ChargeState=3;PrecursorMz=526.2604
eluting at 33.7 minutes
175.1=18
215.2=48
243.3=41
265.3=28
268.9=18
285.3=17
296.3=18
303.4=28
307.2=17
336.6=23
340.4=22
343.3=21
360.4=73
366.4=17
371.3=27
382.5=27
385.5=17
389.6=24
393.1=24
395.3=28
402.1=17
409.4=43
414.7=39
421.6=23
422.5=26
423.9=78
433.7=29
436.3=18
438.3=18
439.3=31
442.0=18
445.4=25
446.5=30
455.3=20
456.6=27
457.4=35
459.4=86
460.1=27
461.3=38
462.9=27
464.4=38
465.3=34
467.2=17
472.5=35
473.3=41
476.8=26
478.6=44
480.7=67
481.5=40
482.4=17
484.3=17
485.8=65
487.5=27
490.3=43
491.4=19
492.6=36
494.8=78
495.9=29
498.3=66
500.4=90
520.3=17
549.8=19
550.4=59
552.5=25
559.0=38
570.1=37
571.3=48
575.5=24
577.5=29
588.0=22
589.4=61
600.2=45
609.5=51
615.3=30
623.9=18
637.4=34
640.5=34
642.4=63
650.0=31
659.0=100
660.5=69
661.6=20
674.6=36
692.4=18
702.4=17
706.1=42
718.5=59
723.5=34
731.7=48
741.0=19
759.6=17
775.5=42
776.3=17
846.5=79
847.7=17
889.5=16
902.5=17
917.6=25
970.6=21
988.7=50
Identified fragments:
- y2 +QR, 303.4
- y3 +G, 360.4
- y6 +AGT, 589.4
- y7 +A, 660.5
- y8 +A, 731.7
- y8++, 366.4
- y9++ +A, 402.1
- b2 +LE, 243.3
- b7, 718.5
- b8 +G, 775.5
- b9 +A, 846.5
- b9++, 423.9
- b10 +A, 917.6
- b10++, 459.4
- b11 +A, 988.7
- b11++, 494.8
- b14++ +AGT, 609.5
- y3-NH3, 343.3
- b11-H2O, 970.6
- b4 or y4, 461.3
- y13++ or b13++, 559.0
- y7 isotope, 661.6
- b8 isotope, 776.3
- b9 isotope, 847.7
Hits:
1. LESMTGVGAAAAGTGQR (confidence 99%)
Formula: C63H109N21O24S
Calculated mass: 1575.7675 Da
Error: -5.2 ppm
Cleavages seen: 8 of 16
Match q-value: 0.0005
Protein match: Period circadian protein (per, P07663)
Residues: 215-231
Species: Drosophila melanogaster
Order not fixed by the main ion series: L1-E2, S3-V7, A12-T14, Q16-R17

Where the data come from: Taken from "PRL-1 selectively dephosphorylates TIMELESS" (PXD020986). Species: Drosophila melanogaster. Sample details: strain: S2; material: cells, immunoprecipitated gel band. Proteins were proteolysed with trypsin. The peptide ions were fragmented by CID; the mass spectrometer was LTQ Orbitrap Elite. Fragment tolerance: 0.5 m/z.